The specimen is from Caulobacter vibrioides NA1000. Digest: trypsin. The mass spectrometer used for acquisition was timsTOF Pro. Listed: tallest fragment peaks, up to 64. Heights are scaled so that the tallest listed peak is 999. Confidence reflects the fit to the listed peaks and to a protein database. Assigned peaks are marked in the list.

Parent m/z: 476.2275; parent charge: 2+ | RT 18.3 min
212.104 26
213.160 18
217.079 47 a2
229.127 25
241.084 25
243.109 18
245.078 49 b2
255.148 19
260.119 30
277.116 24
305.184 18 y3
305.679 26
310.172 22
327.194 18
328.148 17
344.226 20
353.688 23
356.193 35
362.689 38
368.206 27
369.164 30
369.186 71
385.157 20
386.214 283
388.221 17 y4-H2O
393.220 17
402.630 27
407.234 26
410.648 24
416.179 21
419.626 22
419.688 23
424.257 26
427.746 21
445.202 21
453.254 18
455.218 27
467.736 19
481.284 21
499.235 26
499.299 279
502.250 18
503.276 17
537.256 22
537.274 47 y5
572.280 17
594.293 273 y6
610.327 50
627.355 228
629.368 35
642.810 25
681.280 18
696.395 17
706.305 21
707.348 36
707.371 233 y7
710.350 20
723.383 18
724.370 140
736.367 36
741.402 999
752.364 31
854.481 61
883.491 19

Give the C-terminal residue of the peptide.
Residue: lysine (K).

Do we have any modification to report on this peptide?
No, none.

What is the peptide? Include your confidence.
DELGMTGTK
Posterior probability: 99%

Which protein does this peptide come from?
Aerobic-type carbon monoxide dehydrogenase, small subunit CoxS (CCNA_00022, A0A0H3C536), residues 28 to 36.

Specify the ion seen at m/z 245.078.
m/z: 245.078 | Ion: b2 | Description: the first 2 residues (DE), charge 1+

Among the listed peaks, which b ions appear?
b2.

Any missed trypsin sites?
Count: 0.